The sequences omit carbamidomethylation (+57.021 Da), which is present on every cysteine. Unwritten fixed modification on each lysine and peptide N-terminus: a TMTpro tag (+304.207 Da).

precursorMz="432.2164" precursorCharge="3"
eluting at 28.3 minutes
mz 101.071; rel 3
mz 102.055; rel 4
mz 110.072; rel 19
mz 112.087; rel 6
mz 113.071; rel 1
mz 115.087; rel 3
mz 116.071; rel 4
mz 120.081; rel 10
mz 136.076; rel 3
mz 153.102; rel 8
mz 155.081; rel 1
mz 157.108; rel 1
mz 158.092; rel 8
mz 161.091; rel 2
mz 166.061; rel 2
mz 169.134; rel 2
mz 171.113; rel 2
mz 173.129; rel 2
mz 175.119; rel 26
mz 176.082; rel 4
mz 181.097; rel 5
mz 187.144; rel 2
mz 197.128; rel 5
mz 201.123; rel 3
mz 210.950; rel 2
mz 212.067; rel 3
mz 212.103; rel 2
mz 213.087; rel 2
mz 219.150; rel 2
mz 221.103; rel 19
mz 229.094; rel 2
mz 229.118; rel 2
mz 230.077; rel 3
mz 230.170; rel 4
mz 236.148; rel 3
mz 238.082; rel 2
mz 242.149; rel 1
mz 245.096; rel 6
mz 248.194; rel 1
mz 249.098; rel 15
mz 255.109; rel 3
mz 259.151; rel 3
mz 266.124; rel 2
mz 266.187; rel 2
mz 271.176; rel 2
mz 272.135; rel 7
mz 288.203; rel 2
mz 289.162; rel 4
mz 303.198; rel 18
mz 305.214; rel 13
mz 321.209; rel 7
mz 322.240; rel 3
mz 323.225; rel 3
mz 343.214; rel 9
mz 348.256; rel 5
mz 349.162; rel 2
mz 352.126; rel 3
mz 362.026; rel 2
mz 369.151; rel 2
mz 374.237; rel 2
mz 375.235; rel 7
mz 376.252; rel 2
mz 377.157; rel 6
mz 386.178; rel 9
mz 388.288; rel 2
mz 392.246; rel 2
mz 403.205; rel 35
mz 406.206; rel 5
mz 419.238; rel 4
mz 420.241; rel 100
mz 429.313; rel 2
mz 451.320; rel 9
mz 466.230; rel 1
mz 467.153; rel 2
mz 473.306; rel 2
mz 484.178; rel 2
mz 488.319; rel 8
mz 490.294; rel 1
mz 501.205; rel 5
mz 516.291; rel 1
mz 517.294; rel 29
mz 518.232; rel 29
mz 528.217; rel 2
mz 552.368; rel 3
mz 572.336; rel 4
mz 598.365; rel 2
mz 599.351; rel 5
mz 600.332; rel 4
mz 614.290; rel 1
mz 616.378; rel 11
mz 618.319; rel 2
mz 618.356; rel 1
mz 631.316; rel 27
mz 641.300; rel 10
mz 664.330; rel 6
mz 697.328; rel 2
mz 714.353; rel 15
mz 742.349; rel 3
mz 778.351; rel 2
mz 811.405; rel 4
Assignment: DPM[Oxidation]IDNNR
Confidence: secure, 99%
PTMs: oxidation on M3
Theoretical neutral mass: 1293.6308 Da
Precursor mass error: -2.6 ppm
Bond coverage: 7 of 7
Species: Homo sapiens
Observed mass: 1293.627 Da
Order not shown by the fragments: none
Marked peaks:
ion	m/z
immonium R-17	112.09
y1-18	157.11
y1-17	158.09
y1	175.12
internal ID-28	201.12
internal NN	229.09
internal ID	229.12
internal DN	230.08
internal PM[Oxidation]	245.10
y2-17	272.14
y2	289.16
whole tag	305.21
y3-17	386.18
a1	392.25
y3	403.21
b1	420.24
y4-17	501.21
b2	517.29
y4	518.23
b3-64	600.33
y5-17	614.29
y5	631.32
b3	664.33
y6-64	714.35
y6	778.35
y7-64	811.41

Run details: Species sampled: Homo sapiens. Conditions of this sample: strain: PC3; fraction: 18. Cleavage enzyme: trypsin. The instrument in this experiment was Q Exactive; ions were fragmented by HCD.